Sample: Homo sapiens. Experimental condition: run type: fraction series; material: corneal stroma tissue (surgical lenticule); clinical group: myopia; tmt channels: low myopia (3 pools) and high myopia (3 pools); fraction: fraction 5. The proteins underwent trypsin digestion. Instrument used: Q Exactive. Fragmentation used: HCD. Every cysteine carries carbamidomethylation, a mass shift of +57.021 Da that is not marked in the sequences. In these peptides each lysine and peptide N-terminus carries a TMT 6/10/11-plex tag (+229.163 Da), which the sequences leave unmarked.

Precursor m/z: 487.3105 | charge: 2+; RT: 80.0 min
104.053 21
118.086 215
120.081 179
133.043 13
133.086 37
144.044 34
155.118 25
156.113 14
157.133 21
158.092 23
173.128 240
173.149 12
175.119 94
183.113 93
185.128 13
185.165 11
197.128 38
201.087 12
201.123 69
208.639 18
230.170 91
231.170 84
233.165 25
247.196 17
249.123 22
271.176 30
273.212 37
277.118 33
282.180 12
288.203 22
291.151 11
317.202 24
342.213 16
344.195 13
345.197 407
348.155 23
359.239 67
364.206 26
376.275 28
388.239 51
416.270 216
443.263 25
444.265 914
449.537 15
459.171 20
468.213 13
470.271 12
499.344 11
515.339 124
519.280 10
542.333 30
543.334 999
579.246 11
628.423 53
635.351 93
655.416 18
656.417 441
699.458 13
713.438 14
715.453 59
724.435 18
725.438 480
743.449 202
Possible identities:
#1 DVVLSIV, probability 98%
Modified residues: only the fixed ones
Calculated monoisotopic mass: 972.6058 Da
Error: +0.6 ppm
Matched intensity: 78%
Backbone bonds with an ion: 6 of 6
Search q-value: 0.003
Neutral mass: 972.606 Da
Cleavage: one end was not made by the enzyme
Order not shown by the fragments: none
Peaks accounted for: 543.334 (b3); 444.265 (b2); 725.438 (b5-18); 656.417 (b4); 345.197 (b1); 173.128 (internal LS-28); 416.270 (a2); 118.086 (y1); 743.449 (b5); 515.339 (a3); 183.113 (internal LS-18); 230.170 (tag ion); 231.170 (y2); 201.123 (internal LS); 715.453 (a5); 628.423 (a4); 317.202 (a1)